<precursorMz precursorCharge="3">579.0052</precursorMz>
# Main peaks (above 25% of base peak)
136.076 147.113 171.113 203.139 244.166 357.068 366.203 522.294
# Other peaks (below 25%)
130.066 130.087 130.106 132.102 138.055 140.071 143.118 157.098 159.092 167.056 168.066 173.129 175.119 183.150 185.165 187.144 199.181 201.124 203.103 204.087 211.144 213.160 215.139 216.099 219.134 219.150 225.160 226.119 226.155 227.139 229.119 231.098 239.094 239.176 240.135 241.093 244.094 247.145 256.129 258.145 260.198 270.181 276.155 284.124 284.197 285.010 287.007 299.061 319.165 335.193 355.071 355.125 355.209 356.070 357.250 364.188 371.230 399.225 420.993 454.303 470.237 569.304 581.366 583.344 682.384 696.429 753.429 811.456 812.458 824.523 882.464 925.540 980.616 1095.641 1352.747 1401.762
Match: IGLVEQDGVKIEPLPK
Posterior probability: 0.99
Not ruled out: none found
Molecular formula: C79H135N19O24
Calculated monoisotopic mass: 1733.9927 Da
Explained intensity: 32%
Protein match: Phospholipase A1 member A (ADPRH, A0A5F5PL39)
Position in protein: 307-322
Species: Equus caballus
Marked peaks: 130.087 [y1-NH3] | 143.118 [a2] | 147.113 [y1] | 171.113 [b2] | 226.155 [y2-H2O] | 227.139 [y2-NH3] | 244.166 [y2] | 270.181 [internal GLV] | 284.197 [b3] | 357.250 [y3] | 371.230 [internal KIE] | 399.225 [internal GLVE] | 454.303 [y4] | 583.344 [y5] | 696.429 [y6] | 811.456 [y15 2+] | 824.523 [y7] | 980.616 [y9] | 1095.641 [y10] | 1352.747 [y12]

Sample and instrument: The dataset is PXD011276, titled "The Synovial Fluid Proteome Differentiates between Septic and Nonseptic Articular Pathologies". Organism of origin: Equus caballus. Experimental condition: material: synovial fluid; health: healthy; collection: post mortem, abattoir; extract: ProteoMiner low-abundance protein enrichment, on-bead tryptic digest. The proteins had been digested by trypsin. Instrument = Q Exactive.